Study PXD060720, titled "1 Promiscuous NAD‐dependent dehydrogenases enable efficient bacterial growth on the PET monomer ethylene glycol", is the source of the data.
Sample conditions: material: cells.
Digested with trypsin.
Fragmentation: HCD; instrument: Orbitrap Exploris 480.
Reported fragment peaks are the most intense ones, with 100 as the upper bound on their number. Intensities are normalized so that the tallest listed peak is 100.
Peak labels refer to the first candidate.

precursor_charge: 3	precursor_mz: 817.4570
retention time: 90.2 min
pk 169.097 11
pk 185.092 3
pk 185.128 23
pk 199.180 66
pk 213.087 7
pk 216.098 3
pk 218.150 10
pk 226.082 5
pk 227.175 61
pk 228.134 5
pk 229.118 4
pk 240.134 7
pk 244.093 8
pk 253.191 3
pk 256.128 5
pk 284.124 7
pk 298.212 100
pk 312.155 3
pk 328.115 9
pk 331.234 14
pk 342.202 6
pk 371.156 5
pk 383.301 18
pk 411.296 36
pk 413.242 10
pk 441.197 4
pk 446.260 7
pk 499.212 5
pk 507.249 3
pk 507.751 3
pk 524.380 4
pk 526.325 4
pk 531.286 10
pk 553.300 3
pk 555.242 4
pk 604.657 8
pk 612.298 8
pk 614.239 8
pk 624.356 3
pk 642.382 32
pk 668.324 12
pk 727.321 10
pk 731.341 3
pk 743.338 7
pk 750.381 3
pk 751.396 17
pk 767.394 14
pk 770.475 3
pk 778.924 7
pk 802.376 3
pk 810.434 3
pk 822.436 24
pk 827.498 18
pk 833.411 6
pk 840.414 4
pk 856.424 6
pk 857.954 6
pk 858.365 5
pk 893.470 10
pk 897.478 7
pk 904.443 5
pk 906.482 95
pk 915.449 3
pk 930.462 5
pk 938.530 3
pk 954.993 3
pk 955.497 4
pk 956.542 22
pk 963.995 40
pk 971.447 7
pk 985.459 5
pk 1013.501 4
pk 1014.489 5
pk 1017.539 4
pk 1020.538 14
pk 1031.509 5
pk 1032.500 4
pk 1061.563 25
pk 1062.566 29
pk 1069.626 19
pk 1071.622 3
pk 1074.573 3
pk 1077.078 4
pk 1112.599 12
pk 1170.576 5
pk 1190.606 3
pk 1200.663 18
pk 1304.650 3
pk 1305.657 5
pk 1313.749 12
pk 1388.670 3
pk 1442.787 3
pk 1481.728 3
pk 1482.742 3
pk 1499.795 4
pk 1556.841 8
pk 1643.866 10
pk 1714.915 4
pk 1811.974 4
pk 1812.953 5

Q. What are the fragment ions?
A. y2 at 218.15 | y3 at 331.23 | y4 at 446.26 | y6 at 642.38 | y7 at 770.48 | y8 at 827.50 | y9 at 956.54 | y10 at 1069.63 | y11 at 1200.66 | y12 at 1313.75 | y13 at 1442.79 | y15 at 1556.84 | y15²⁺ at 778.92 | y16 at 1643.87 | y16²⁺ at 822.44 | y17 at 1714.92 | y17²⁺ at 857.95 | y18²⁺ at 906.48 | y19²⁺ at 964.00 | y20²⁺ at 1020.54 | y21²⁺ at 1077.08 | y22²⁺ at 1112.60 | b2 at 227.18 | b3 at 298.21 | b4 at 411.30 | b5 at 524.38 | y9-H2O at 938.53 | y18-H2O²⁺ at 897.48 | y19-H2O²⁺ at 954.99 | a2 at 199.18 | a4 at 383.30 | internal PA at 169.10 | internal IA at 185.13 | internal ASG at 216.10 | internal GGE-H2O at 226.08 | internal ID at 229.12 | internal GGE at 244.09 | internal PAS at 256.13 | internal DPA at 284.12 | internal PVD at 312.16 | internal LID at 342.20 | internal DPAS at 371.16 | internal ALID at 413.24 | internal PASGGE at 499.21 | y19-H2O²⁺ iso1 at 955.50

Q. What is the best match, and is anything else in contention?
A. IIALIDPASGGELMIEGKPVDIAK
Assignment confidence: 99%
Apparently also in the isolation window: DPDINLVYTINEPAAAGAYEALK (3+, m/z 816.75): b2 at 213.09 | b3 at 328.12 | b4 at 441.20 | b5 at 555.24 | b6 at 668.32 | y7 at 751.40 | b7 at 767.39 | y9 at 893.47 | b8 at 930.46 | b9 at 1031.51 | y11 at 1061.56 | y12 at 1190.61 | y13 at 1304.65